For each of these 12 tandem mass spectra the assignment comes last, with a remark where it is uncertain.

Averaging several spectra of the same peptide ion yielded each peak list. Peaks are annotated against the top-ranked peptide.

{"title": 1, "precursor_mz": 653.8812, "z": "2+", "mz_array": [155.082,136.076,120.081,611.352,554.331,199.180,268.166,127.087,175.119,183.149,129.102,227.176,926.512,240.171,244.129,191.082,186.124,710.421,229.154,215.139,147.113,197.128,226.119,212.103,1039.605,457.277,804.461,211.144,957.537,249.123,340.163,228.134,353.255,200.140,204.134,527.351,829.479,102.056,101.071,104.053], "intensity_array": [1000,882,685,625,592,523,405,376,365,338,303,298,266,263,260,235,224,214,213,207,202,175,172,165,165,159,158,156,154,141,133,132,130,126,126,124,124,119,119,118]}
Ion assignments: 147.113: y1 +K, 204.134: y2 +G, 457.277: y5 +PGV, 554.331: y6 +P, 611.352: y7 +G, 710.421: y8 +V, 926.512: y10 +CL, 1039.605: y11 +L, 155.082: b2 +GP, 268.166: b3 +I, 129.102: y1-H2O, 186.124: y2-H2O, 127.087: a2, 240.171: a3
Top candidate: GPILCLVGPPGVGK - confident, 99%
Modified residues: none

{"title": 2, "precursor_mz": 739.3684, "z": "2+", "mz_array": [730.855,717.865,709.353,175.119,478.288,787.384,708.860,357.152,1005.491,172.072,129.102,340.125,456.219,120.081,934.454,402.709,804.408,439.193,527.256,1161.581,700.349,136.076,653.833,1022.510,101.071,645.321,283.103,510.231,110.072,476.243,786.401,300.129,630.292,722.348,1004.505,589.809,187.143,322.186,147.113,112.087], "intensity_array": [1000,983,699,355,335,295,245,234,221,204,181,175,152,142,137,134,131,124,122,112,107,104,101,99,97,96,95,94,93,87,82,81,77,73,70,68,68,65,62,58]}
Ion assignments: 175.119: y1 +R, 478.288: y3 +FR, 804.408: y6 +PND, 402.709: y6²⁺, 476.243: y7²⁺ +F, 1022.510: y8 +A, 589.809: y10²⁺ +GV, 653.833: y11²⁺ +Q, 172.072: b1 +[+43.0058]-Q, 300.129: b2 +Q, 357.152: b3 +G, 456.219: b4 +V, 527.256: b5 +A, 786.401: y6-H2O, 787.384: y6-NH3, 934.454: y7-NH3, 1004.505: y8-H2O, 1005.491: y8-NH3, 1161.581: y10-NH3, 645.321: y11-NH3²⁺, 283.103: b2-NH3, 340.125: b3-NH3, 439.193: b4-NH3, 510.231: b5-NH3, 730.855: precursor-NH3²⁺, 630.292: internal-PNDFR, 101.071: immonium Q, 112.087: immonium R-NH3, 120.081: immonium F
Top candidate: [+43.0058]-QQGVAFPNDFRR - confident, 98%
Modified residues: carbamylation on the N-terminus

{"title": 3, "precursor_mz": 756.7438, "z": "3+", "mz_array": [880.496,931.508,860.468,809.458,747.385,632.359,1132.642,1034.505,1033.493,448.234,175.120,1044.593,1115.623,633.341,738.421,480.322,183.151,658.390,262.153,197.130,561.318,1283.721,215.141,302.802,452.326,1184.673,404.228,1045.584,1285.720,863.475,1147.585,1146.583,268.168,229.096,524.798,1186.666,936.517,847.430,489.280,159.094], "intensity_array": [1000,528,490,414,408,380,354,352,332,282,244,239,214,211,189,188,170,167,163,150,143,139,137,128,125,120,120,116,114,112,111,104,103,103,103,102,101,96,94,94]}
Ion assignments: 175.120: y1 +R, 262.153: y2 +S, 448.234: y3 +W, 561.318: y4 +L, 632.359: y5 +A, 747.385: y6 +D, 860.468: y7 +L, 931.508: y8 +A, 1044.593: y9 +L, 1115.623: y10 +A, 1186.666: y11 +A, 1283.721: y12 +P, 159.094: immonium W, 1045.584: y9+i
Top candidate: LMIIS[+114.0429]NGAAPAALALDALWSR - confident, 99%
Modified residues: a diglycine remnant of ubiquitin on S5

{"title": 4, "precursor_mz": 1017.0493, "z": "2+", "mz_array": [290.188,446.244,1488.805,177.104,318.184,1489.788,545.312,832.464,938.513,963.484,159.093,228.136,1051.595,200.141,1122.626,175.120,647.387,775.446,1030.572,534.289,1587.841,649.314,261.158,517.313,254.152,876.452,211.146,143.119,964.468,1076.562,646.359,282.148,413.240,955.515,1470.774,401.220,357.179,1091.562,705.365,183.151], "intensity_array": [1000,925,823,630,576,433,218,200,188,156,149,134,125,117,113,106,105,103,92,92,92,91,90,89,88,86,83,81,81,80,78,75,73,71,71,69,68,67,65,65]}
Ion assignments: 261.158: y3 +GGK, 534.289: y6 +SSV, 649.314: y7 +D, 876.452: y9 +QV, 963.484: y10 +S, 1076.562: y11 +L, 1488.805: y15, 318.184: b2 +[+57.0215]-FI, 446.244: b3 +Q, 545.312: b4 +V, 1470.774: y15-H2O, 177.104: a1, 290.188: a2, 517.313: a4, 200.141: internal-QV-CO, 228.136: internal-QV, 413.240: internal-PTTL, 1489.788: y15+i
Top candidate: [+57.0215]-FIQVPTTLLSQVDSSVGGK - confident, 99%
Modified residues: carbamidomethylation on the N-terminus

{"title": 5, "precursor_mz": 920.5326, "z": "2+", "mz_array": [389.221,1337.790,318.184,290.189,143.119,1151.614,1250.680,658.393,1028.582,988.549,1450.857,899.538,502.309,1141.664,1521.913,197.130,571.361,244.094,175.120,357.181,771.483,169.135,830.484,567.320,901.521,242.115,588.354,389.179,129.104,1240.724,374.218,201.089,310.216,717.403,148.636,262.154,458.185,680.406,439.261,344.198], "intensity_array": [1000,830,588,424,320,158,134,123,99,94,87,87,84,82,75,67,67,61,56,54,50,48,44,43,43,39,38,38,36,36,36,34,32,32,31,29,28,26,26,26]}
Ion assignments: 175.120: y1 +R, 262.154: y2 +S, 571.361: y5 +PVL, 658.393: y6 +S, 771.483: y7 +I, 899.538: y8 +Q, 1028.582: y9 +E, 1141.664: y10 +I, 1337.790: y12 +PV, 1521.913: y14 +AL, 310.216: internal-LPV, 439.261: internal-PVIE, 567.320: internal-PVIEQ, 680.406: internal-PVIEQI
Top candidate: [+58.0055]-IFALPVIEQISPVLSR - confident, 99%
Modified residues: carboxymethylation on the N-terminus

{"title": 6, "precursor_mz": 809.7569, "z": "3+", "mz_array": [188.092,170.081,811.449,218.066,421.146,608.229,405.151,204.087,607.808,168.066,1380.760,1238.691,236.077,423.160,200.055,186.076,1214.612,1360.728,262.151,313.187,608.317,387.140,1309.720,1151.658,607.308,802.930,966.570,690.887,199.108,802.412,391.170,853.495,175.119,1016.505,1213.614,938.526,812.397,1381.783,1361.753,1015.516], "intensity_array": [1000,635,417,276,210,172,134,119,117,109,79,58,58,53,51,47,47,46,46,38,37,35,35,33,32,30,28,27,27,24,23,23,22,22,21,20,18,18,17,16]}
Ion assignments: 853.495: y7, 966.570: y8 +L, 1151.658: y10 +GQ, 1238.691: y11 +S, 1309.720: y12 +A, 1380.760: y13 +A, 690.887: y13²⁺, 1381.783: y13+i
Top candidate: EQFNLRMQAASGQLQQSHLLK - fairly confident, 90%
Modified residues: none

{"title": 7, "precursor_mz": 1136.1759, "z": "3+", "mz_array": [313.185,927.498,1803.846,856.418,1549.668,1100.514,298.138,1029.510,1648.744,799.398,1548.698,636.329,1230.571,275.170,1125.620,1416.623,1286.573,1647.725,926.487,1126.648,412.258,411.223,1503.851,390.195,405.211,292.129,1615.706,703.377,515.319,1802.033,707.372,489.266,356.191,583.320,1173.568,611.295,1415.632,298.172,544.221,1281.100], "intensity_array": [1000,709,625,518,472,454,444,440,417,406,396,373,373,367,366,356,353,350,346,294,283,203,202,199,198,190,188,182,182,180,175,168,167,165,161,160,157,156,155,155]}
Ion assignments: 856.418: y7, 1100.514: y9 +DE, 1286.573: y10 +W, 1415.632: y11 +E, 1615.706: y13 +SL, 799.398: b8
Top candidate: STPEAIEAIM[+15.9949]DGM[+15.9949]NWLSLEWDEGPYYQTK - tentative, 45% or STPEAIEAIM[+15.9949]DGMNW[+15.9949]LSLEWDEGPYYQTK - doubtful, 10%
The site of the modification is ambiguous.

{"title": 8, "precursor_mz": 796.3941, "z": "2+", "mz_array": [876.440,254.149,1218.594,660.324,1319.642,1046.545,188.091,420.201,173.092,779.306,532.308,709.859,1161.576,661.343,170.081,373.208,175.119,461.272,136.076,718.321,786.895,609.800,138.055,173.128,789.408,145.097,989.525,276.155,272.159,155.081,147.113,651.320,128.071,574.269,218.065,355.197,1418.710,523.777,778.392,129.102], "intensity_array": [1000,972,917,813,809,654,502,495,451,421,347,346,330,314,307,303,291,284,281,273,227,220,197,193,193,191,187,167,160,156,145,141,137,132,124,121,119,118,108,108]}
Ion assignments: 147.113: y1 +K, 276.155: y2 +E, 173.092: b2 +AT, 272.159: b3 +V, 373.208: b4 +T, 129.102: y1-H2O, 155.081: b2-H2O, 254.149: b3-H2O, 355.197: b4-H2O, 145.097: a2
Top candidate: ATVTGDGLSQEAK[+58.0055]EK - fairly confident, 90%
Modified residues: carboxymethylation on K13

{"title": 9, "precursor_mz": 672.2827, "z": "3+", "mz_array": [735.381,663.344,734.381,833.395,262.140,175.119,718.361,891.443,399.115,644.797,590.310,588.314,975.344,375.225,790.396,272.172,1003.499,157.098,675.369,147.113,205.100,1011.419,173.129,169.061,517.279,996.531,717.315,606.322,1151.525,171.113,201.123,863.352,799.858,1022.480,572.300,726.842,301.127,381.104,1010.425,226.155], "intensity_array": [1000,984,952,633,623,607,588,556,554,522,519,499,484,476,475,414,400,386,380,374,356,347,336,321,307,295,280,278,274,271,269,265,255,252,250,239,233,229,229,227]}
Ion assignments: 147.113: y1 +K, 262.140: y2 +D, 375.225: y3 +I, 675.369: y6 +SNV, 790.396: y7 +D, 891.443: y8 +T, 1022.480: y9 +M, 1151.525: y10 +E, 644.797: y11²⁺ +H, 169.061: b2-H2O, 399.115: b4-NH3, 975.344: b8-H2O
Top candidate: EGNDF[+0.9840]YHEMTDSNVIDK - confident, 99%
Modified residues: deamidation on F5

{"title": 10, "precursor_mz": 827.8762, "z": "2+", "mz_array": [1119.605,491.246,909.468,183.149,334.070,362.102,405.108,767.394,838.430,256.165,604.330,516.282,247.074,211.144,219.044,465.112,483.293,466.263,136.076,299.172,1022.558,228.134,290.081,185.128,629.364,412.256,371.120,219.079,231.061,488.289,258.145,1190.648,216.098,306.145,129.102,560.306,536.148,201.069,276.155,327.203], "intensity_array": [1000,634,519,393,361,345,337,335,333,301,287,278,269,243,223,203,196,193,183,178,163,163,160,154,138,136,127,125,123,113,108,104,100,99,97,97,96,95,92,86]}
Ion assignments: 276.155: y2 +EK, 491.246: y4 +SQ, 604.330: y5 +I, 767.394: y6 +Y, 838.430: y7 +A, 909.468: y8 +A, 1022.558: y9 +I, 1119.605: y10 +P, 560.306: y10²⁺, 1190.648: y11 +A, 247.074: b2 +MD, 362.102: b3 +D, 465.112: b4 +C, 536.148: b5 +A, 129.102: y1-H2O, 258.145: y2-H2O, 219.079: a2, 183.149: internal-PI-CO, 185.128: internal-IA, 211.144: internal-PI, 216.098: internal-SQ, 219.044: internal-DC, 231.061: internal-DD, 256.165: internal-IAA, 290.081: internal-DCA, 306.145: internal-AAY, 334.070: internal-DDC, 405.108: internal-DDCA, 516.282: internal-PIAAY, 629.364: internal-PIAAYI, 136.076: immonium Y
Top candidate: MDDCAPIAAYISQEK - confident, 99%
Modified residues: none

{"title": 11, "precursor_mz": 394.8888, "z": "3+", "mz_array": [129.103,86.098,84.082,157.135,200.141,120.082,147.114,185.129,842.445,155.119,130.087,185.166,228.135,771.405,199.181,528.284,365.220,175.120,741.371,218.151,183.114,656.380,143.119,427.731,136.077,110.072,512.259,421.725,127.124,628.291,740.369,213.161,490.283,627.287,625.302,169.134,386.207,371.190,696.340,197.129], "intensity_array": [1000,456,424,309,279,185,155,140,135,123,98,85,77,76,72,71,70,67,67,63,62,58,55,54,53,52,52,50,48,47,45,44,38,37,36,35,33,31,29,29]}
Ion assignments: 147.114: y1 +K, 218.151: y2 +A, 365.220: y3 +F, 183.114: y3²⁺, 528.284: y4 +Y, 656.380: y5 +K, 771.405: y6 +D, 386.207: y6²⁺, 842.445: y7 +A, 421.725: y7²⁺, 228.135: b2 +[+57.0215]-VA, 130.087: y1-NH3, 129.103: a1, 200.141: a2, 157.135: internal-AL-CO, 185.129: internal-AL, 371.190: internal-ALAD, 84.082: immonium K-NH3, 86.098: immonium L/I, 120.082: immonium F, 136.077: immonium Y
Top candidate: [+57.0215]-VALADKYFAK - confident, 99%
Modified residues: carbamidomethylation on the N-terminus

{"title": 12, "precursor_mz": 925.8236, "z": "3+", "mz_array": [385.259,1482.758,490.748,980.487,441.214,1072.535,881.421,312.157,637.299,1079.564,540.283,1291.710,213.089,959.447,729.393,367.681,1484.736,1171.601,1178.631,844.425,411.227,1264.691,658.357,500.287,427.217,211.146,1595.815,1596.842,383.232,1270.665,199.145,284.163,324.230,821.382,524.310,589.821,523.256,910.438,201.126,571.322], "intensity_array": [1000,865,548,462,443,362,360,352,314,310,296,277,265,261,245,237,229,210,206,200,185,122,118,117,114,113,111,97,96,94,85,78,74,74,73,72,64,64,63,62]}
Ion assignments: 385.259: y3 +PLR, 500.287: y4 +D, 571.322: y5 +A, 658.357: y6 +S, 729.393: y7 +A, 844.425: y8 +D, 959.447: y9 +D, 1072.535: y10 +I, 1171.601: y11 +V, 1270.665: y12 +V, 1482.758: y14 +PD, 1595.815: y15 +L, 312.157: internal-PDV, 411.227: internal-PDVV, 524.310: internal-PDVVI, 1596.842: y15+i
Top candidate: [+71.0371]-PAIGDNPFVVVLPDVVIDDASADPLR - fairly confident, 90%
Modified residues: propionamide on the N-terminus

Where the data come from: Sample: Escherichia coli. Fragmentation = HCD.